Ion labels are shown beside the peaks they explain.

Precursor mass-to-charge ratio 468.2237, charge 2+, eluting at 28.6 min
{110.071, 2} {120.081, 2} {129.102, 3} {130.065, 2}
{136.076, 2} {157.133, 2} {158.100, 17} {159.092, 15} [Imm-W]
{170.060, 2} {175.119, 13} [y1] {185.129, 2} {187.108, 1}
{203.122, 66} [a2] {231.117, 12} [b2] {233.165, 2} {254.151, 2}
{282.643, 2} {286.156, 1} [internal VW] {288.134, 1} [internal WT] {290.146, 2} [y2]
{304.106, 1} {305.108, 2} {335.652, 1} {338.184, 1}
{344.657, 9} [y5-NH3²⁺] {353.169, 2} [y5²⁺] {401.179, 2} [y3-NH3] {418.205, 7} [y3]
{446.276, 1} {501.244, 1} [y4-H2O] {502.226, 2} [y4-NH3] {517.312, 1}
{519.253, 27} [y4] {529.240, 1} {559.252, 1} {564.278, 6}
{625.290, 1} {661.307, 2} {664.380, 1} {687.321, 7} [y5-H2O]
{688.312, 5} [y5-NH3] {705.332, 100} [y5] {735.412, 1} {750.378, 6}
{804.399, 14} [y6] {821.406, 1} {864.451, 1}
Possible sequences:
1) MVWTQDR	99%
Modifications: none
Formula: C40H62N12O12S
Calculated mass: 934.4331 Da
Mass error: -0.3 ppm
Intensity explained: 80%
Bond coverage: 6 of 6
Neutral mass: 934.433 Da

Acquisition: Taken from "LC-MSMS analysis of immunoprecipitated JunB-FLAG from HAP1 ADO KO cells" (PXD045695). Sample: Homo sapiens. Conditions of this sample: strain: HAP1; material: cells; genotype: ADO knockout, transfected with JUNB-FLAG plasmid; health: chronic myelogenous leukemia derived cell line; treatment: non-targeting control siRNA; dose: 25 nM siRNA; medium: IMDM; extract: JUNB-FLAG immunoprecipitation (Flag-Trap), Arg-C digest. The instrument was Orbitrap Eclipse, and the fragmentation method was HCD.